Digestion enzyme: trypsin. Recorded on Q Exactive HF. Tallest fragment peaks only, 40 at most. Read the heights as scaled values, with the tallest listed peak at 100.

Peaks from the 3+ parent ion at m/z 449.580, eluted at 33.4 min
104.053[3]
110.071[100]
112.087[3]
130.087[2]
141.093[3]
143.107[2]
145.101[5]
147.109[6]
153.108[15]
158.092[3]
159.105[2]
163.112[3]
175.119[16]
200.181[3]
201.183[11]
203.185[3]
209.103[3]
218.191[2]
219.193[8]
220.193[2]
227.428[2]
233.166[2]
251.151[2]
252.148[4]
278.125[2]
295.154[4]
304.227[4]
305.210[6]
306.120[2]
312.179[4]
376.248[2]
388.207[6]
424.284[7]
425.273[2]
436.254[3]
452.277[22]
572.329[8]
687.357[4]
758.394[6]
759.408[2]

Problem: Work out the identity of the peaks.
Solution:
- immonium H, 110.071
- b_1, 452.277
- y_1, 175.119
- y_4, 572.329
- a_1, 424.284
- cleaved tag, 305.210
- y_6, 758.394
- b_4(2+), 388.207
- y_5, 687.357
- y_2, 312.179
- y_2-17, 295.154
- y_1-17, 158.092
- int HA, 209.103
- immonium R-17, 112.087
- int LH, 251.151

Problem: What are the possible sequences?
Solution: [iTRAQ8plex]-FHADFLHR, confident, 99%

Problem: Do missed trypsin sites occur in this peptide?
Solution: It has none.

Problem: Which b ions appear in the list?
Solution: b1 and b4.